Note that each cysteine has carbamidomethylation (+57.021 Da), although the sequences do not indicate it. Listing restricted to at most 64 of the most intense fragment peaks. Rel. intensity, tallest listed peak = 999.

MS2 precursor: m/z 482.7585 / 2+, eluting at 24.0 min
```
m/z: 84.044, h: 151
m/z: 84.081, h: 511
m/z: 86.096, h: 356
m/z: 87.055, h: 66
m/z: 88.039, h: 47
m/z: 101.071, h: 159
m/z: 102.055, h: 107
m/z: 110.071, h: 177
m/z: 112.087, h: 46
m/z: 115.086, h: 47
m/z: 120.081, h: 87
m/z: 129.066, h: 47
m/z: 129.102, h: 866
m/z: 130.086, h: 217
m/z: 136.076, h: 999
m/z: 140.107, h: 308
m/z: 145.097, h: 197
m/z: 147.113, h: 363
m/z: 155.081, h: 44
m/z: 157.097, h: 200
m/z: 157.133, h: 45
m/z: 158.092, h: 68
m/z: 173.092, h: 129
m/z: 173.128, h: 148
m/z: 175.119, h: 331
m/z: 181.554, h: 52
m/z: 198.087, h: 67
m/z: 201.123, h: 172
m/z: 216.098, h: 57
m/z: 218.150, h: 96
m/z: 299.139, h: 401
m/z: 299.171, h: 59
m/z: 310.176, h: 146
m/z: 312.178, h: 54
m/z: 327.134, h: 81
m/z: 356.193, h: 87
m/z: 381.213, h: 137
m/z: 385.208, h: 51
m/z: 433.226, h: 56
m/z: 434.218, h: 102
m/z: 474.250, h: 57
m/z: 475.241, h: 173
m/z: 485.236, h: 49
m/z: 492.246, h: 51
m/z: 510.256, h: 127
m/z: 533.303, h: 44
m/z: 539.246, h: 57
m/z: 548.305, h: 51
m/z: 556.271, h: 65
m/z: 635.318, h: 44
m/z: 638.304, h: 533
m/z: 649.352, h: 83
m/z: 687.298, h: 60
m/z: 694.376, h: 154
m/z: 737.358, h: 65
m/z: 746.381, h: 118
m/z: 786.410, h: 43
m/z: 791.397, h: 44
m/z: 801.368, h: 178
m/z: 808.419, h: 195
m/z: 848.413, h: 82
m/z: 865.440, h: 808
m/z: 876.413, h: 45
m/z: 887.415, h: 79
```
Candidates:
1. VGNK[+56.0262]EAYK: probable, 90%
Modifications: propionylation on K4
Precursor mass error: -0.1 ppm
Explained intensity: 53%
Protein match: Aspartyl/asparaginyl beta-hydroxylase (ASPH, Q12797)
Organism: Homo sapiens
Neutral mass: 963.502 Da
Order taken from the database: none
Peak identities:
84.044 immonium E-H2O
84.081 immonium K-NH3
87.055 immonium N
102.055 immonium E
129.102 a2
130.086 y1-NH3
136.076 immonium Y
147.113 y1
157.097 b2
299.171 internal NK[+56.0262]
310.176 y2
356.193 internal GNK[+56.0262]
381.213 y3
385.208 internal K[+56.0262]EA
433.226 y7^2+
474.250 precursor-NH3^2+
485.236 internal GNK[+56.0262]E
492.246 y4-H2O
510.256 y4
694.376 y5
791.397 y6-NH3
808.419 y6
848.413 y7-NH3
865.440 y7

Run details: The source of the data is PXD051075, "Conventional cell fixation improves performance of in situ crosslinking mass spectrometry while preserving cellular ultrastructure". Organisms in this study: Escherichia coli and Homo sapiens. Conditions of this sample: strain: A549; material: cells; treatment: 4% formaldehyde fixation; dose: 1 mM labeling reagent; time: 30 min labeling; medium: Ham's F-12K with 10% FBS. The enzyme used for digestion was trypsin. Instrument: Orbitrap Eclipse, HCD.